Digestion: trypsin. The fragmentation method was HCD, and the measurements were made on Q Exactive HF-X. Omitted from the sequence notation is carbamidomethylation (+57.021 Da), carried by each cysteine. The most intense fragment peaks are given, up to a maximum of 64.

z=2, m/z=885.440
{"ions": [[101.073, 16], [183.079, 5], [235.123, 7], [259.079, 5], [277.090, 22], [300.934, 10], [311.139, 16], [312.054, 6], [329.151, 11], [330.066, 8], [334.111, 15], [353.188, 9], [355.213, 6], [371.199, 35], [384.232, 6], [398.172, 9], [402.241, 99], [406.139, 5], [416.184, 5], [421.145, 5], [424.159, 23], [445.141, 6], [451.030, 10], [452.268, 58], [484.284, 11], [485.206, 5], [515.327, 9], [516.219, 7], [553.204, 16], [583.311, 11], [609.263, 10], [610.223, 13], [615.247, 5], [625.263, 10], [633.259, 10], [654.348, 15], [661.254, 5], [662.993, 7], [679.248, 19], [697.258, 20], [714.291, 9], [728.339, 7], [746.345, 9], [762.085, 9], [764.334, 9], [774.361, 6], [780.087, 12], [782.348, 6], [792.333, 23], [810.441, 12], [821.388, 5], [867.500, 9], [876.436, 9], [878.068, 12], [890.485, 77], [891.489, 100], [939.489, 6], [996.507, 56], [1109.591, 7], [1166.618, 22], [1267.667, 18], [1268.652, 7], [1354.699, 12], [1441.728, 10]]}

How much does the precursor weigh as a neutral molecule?
1768.865 Da, from (m/z − 1.00728) × 2.

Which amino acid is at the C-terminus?
The residue is lysine (K).

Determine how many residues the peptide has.
Length: 18 residues.

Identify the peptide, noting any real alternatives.
EAQSSTGIGEGVAMPHAK
P(correct): 99%

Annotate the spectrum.
y4 452.268; y10 996.507; y12 1166.618; y13 1267.667; b3-18 311.139; immonium Q 101.073; y6 654.348; y8 810.441; y14 1354.699; y5 583.311; b3 329.151; y15 1441.728; b4-18 398.172; parent-18^2+ 876.436; y11 1109.591; y9 939.489; y3 355.213; b4 416.184; b5-18 485.206; b2-18 183.079

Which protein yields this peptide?
PTS fructose transporter subunit IIC (CNY62_08395, A0A291BZ62, Brochothrix thermosphacta), residues 52 to 69; the same sequence is also encoded elsewhere (other genes: 1).

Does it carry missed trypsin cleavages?
Missed cleavages: none.